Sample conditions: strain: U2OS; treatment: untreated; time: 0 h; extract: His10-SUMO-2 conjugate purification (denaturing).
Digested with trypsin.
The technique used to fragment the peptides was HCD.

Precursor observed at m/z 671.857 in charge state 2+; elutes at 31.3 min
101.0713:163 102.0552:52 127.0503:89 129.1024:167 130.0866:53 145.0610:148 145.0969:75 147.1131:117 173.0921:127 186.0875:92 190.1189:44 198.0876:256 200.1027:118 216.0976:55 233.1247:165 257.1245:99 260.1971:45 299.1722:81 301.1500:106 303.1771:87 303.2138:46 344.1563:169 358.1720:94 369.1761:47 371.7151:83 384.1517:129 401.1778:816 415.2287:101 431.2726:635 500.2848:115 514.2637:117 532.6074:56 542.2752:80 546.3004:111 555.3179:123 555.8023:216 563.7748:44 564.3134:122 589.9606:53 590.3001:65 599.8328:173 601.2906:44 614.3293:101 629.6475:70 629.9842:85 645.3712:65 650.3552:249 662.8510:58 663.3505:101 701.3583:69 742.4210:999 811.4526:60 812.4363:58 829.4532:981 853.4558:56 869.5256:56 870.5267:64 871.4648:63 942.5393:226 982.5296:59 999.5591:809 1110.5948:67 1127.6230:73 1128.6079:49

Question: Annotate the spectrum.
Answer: 101.0713 -> immonium Q; 129.1024 -> y1-H2O; 130.0866 -> y1-NH3; 145.0610 -> b1; 147.1131 -> y1; 186.0875 -> int. QG; 198.0876 -> b2-H2O; 200.1027 -> int. AQ; 216.0976 -> b2; 257.1245 -> int. AQG; 299.1722 -> int. QGL; 303.2138 -> y2; 344.1563 -> b3; 371.7151 -> y6++; 384.1517 -> b4-NH3; 401.1778 -> b4; 415.2287 -> y7++; 431.2726 -> y3; 500.2848 -> y9++; 514.2637 -> b5; 546.3004 -> y4; 555.8023 -> y10-NH3++; 564.3134 -> y10++; 599.8328 -> y11++; 601.2906 -> b6; 645.3712 -> y5; 662.8510 -> prec-H2O++; 663.3505 -> prec-NH3++; 742.4210 -> y6; 811.4526 -> y7-H2O; 812.4363 -> y7-NH3; 829.4532 -> y7; 942.5393 -> y8; 982.5296 -> y9-NH3; 999.5591 -> y9; 1110.5948 -> y10-NH3; 1127.6230 -> y10

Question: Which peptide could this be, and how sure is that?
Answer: [Carbamyl]-TAQGLSPVDQRK 99%

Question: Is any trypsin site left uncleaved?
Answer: After R11; 1 in total.